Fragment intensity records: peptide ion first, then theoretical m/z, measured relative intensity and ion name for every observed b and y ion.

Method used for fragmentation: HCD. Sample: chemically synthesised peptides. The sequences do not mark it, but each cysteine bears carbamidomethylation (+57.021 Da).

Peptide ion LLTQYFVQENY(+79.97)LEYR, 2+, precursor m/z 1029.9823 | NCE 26
m/z=175.119, I=0.090 y1; m/z=227.175, I=0.240 b2; m/z=328.223, I=0.110 b3;
m/z=338.182, I=0.240 y2; m/z=456.282, I=0.140 b4; m/z=467.225, I=0.150 y3;
m/z=580.309, I=0.130 y4; m/z=619.345, I=0.260 b5; m/z=647.279, I=0.040 y9²⁺;
m/z=766.413, I=0.150 b6; m/z=802.345, I=0.110 y11²⁺; m/z=823.339, I=0.130 y5;
m/z=865.482, I=0.150 b7; m/z=866.374, I=0.120 y12²⁺; m/z=916.898, I=0.270 y13²⁺;
m/z=937.382, I=0.380 y6; m/z=993.540, I=0.040 b8; m/z=1066.424, I=0.400 y7;
m/z=1194.483, I=0.470 y8; m/z=1293.551, I=0.870 y9; m/z=1440.620, I=1.000 y10;
m/z=1479.656, I=0.030 b11; m/z=1603.683, I=0.340 y11

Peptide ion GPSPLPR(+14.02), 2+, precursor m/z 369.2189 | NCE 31
m/z=155.081, I=0.500 b2; m/z=189.135, I=0.100 y1; m/z=242.114, I=0.130 b3;
m/z=248.666, I=0.240 y4²⁺; m/z=286.187, I=0.490 y2; m/z=340.708, I=0.010 y6²⁺;
m/z=399.271, I=0.180 y3; m/z=496.324, I=1.000 y4; m/z=583.356, I=0.610 y5

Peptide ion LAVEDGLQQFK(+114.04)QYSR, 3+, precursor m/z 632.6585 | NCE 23
m/z=175.119, I=0.010 y1; m/z=185.128, I=0.280 b2; m/z=262.151, I=0.020 y2;
m/z=284.197, I=0.070 b3; m/z=398.209, I=0.010 y5²⁺; m/z=413.239, I=0.030 b4;
m/z=425.214, I=0.040 y3; m/z=471.743, I=0.030 y6²⁺; m/z=528.266, I=0.020 b5;
m/z=535.773, I=0.020 y7²⁺; m/z=553.273, I=0.070 y4; m/z=585.288, I=0.020 b6;
m/z=599.802, I=0.040 y8²⁺; m/z=656.344, I=0.020 y9²⁺; m/z=684.855, I=0.110 y10²⁺;
m/z=698.372, I=0.010 b7; m/z=742.368, I=0.290 y11²⁺; m/z=795.411, I=0.060 y5;
m/z=806.889, I=0.480 y12²⁺; m/z=826.430, I=0.020 b8; m/z=856.424, I=1.000 y13²⁺;
m/z=891.942, I=0.340 y14²⁺; m/z=942.479, I=0.050 y6; m/z=954.489, I=0.020 b9;
m/z=1070.538, I=0.050 y7; m/z=1101.557, I=0.010 b10; m/z=1198.596, I=0.020 y8

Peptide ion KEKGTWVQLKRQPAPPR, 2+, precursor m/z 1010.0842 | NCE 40
m/z=175.119, I=0.564 y1; m/z=258.145, I=0.154 b2; m/z=272.172, I=0.282 y2;
m/z=369.224, I=1.000 y3; m/z=386.240, I=0.205 b3; m/z=440.262, I=0.128 y4;
m/z=443.261, I=0.077 b4; m/z=537.314, I=0.770 y5; m/z=544.309, I=0.205 b5;
m/z=645.394, I=0.103 y11²⁺; m/z=665.373, I=0.410 y6; m/z=730.388, I=0.231 b6;
m/z=738.433, I=0.180 y12²⁺; m/z=788.957, I=0.128 y13²⁺; m/z=790.457, I=0.051 b13²⁺;
m/z=817.468, I=0.154 y14²⁺; m/z=821.474, I=0.051 y7; m/z=825.976, I=0.103 b14²⁺;
m/z=829.457, I=0.282 b7; m/z=874.502, I=0.077 b15²⁺; m/z=881.515, I=0.667 y15²⁺;
m/z=946.037, I=0.103 y16²⁺; m/z=949.569, I=0.077 y8; m/z=957.515, I=0.154 b8;
m/z=1070.599, I=0.128 b9; m/z=1190.712, I=0.077 y10; m/z=1289.780, I=0.051 y11;
m/z=1354.795, I=0.128 b11; m/z=1482.854, I=0.051 b12; m/z=1633.928, I=0.077 y14;
m/z=1650.944, I=0.103 b14

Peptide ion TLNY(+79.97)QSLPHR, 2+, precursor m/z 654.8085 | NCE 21
m/z=175.119, I=0.130 y1; m/z=215.139, I=0.140 b2; m/z=312.178, I=0.040 y2;
m/z=329.182, I=0.050 b3; m/z=409.231, I=1.000 y3; m/z=522.315, I=0.090 y4;
m/z=547.743, I=0.710 y8²⁺; m/z=572.212, I=0.110 b4; m/z=604.285, I=0.070 y9²⁺;
m/z=609.347, I=0.150 y5; m/z=700.270, I=0.070 b5; m/z=737.405, I=0.170 y6;
m/z=787.302, I=0.080 b6; m/z=900.386, I=0.230 b7; m/z=980.435, I=0.150 y7;
m/z=1094.478, I=0.280 y8; m/z=1134.498, I=0.080 b9

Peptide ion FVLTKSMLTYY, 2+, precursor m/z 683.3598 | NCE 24
m/z=182.081, I=0.390 y1; m/z=247.144, I=0.700 b2; m/z=345.145, I=0.790 y2;
m/z=360.228, I=0.130 b3; m/z=446.192, I=0.200 y3; m/z=461.276, I=0.070 b4;
m/z=511.291, I=0.120 b9²⁺; m/z=559.276, I=0.050 y4; m/z=560.291, I=0.090 y9²⁺;
m/z=589.371, I=0.070 b5; m/z=592.823, I=0.140 b10²⁺; m/z=676.403, I=0.030 b6;
m/z=807.443, I=0.110 b7; m/z=905.444, I=0.120 y7; m/z=920.527, I=0.400 b8;
m/z=1006.491, I=0.380 y8; m/z=1021.575, I=0.790 b9; m/z=1119.575, I=1.000 y9;
m/z=1184.638, I=0.350 b10

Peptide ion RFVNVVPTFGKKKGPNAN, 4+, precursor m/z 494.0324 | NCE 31
m/z=133.061, I=0.030 y1; m/z=259.148, I=0.020 b4²⁺; m/z=286.171, I=0.020 y8³⁺;
m/z=304.177, I=0.020 b2; m/z=308.682, I=0.030 b5²⁺; m/z=403.245, I=0.030 b3;
m/z=420.235, I=0.050 y12³⁺; m/z=472.215, I=0.020 y5; m/z=517.288, I=0.350 b4;
m/z=530.799, I=0.070 y10²⁺; m/z=581.322, I=0.070 y11²⁺; m/z=600.310, I=0.020 y6;
m/z=616.357, I=0.590 b5; m/z=629.849, I=1.000 y12²⁺; m/z=679.383, I=0.040 y13²⁺;
m/z=715.425, I=0.020 b6; m/z=728.405, I=0.020 y7; m/z=913.521, I=0.020 y9;
m/z=1060.590, I=0.010 y10

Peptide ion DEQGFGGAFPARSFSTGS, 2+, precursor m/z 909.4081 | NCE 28
m/z=163.071, I=0.030 y2; m/z=245.077, I=0.140 b2; m/z=264.119, I=0.060 y3;
m/z=351.151, I=0.050 y4; m/z=373.135, I=0.120 b3; m/z=430.157, I=0.280 b4;
m/z=498.219, I=0.010 y5; m/z=577.225, I=0.090 b5; m/z=634.247, I=0.040 b6;
m/z=691.268, I=0.040 b7; m/z=741.353, I=0.060 y7; m/z=762.305, I=0.110 b8;
m/z=777.852, I=0.020 b15²⁺; m/z=787.373, I=0.060 y16²⁺; m/z=812.390, I=0.040 y8;
m/z=828.376, I=0.010 b16²⁺; m/z=909.442, I=1.000 y9; m/z=1056.511, I=0.290 y10;
m/z=1127.548, I=0.090 y11; m/z=1184.569, I=0.160 y12; m/z=1233.565, I=0.020 b12;
m/z=1241.591, I=0.410 y13; m/z=1320.597, I=0.020 b13; m/z=1388.659, I=0.050 y14;
m/z=1445.681, I=0.060 y15; m/z=1467.665, I=0.020 b14

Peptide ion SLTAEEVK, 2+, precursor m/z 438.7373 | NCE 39
m/z=147.113, I=0.730 y1; m/z=201.123, I=0.630 b2; m/z=246.181, I=1.000 y2;
m/z=302.171, I=0.050 b3; m/z=375.224, I=0.220 y3; m/z=502.251, I=0.090 b5;
m/z=504.266, I=0.350 y4; m/z=575.304, I=0.430 y5; m/z=676.351, I=0.670 y6